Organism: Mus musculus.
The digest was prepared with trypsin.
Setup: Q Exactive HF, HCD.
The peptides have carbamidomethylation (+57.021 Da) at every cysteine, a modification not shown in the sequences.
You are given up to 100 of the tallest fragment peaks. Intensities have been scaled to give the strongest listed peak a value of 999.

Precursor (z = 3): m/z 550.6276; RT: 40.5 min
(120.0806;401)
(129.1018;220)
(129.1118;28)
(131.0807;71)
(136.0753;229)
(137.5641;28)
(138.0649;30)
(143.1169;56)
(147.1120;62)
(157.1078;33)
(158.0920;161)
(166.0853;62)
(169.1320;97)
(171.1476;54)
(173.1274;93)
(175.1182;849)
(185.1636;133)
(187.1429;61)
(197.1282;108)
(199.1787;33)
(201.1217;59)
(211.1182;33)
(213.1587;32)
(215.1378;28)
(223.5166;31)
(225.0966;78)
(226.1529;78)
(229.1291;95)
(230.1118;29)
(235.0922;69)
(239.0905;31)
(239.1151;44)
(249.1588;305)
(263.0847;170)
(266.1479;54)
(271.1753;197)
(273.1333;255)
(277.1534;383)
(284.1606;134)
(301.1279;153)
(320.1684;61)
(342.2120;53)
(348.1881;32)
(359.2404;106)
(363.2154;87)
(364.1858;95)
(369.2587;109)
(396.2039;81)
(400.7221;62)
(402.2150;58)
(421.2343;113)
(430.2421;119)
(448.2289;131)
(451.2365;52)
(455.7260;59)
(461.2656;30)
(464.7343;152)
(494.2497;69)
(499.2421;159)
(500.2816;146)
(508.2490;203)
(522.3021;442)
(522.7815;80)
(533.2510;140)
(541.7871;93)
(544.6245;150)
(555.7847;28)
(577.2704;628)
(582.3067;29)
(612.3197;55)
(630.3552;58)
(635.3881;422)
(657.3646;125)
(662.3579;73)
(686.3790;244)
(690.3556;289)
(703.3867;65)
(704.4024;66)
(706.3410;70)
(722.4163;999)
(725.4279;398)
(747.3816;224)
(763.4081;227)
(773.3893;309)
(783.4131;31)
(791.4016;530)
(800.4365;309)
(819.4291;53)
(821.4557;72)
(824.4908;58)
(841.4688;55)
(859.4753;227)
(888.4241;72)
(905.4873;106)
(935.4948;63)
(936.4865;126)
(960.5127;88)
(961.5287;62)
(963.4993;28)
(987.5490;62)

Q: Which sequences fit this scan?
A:
1. RYQEITHSIYLAR [99%]

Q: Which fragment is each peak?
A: 175.1182: y1 | 359.2404: y3 | 522.3021: y4 | 635.3881: y5 | 722.4163: y6 | 859.4753: y7 | 430.2421: y7^2 | 747.3816: y12^2 | 320.1684: b2 | 448.2289: b3 | 577.2704: b4 | 690.3556: b5 | 791.4016: b6 | 396.2039: b6^2 | 464.7343: b7^2 | 508.2490: b8^2 | 157.1078: y1-18 | 158.0920: y1-17 | 229.1291: y2-17 | 342.2120: y3-17 | 704.4024: y6-18 | 841.4688: y7-18 | 421.2343: y7-18^2 | 773.3893: b6-18 | 455.7260: b7-18^2 | 499.2421: b8-18^2 | 555.7847: b9-18^2 | 129.1118: a1 | 662.3579: a5 | 763.4081: a6 | 544.6245: precursor-18^3 | 173.1274: int(SI-28) | 187.1429: int(IT-28) | 197.1282: int(IT-18) | 201.1217: int(SI) | 211.1182: int(TH-28) | 215.1378: int(IT) | 225.0966: int(HS) | 239.1151: int(TH) | 249.1588: int(IY-28) | 277.1534: int(IY) | 348.1881: int(YLA) | 364.1858: int(SIY) | 136.0753: immonium Y

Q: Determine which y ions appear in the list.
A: y1, y3, y4, y5, y6, y7 and y12.

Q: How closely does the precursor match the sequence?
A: Theory gives m/z 550.6301; the error is then -4.6 ppm.

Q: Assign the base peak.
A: m/z 722.4163, ion y6, the last 6 residues (SIYLAR), charge 1+.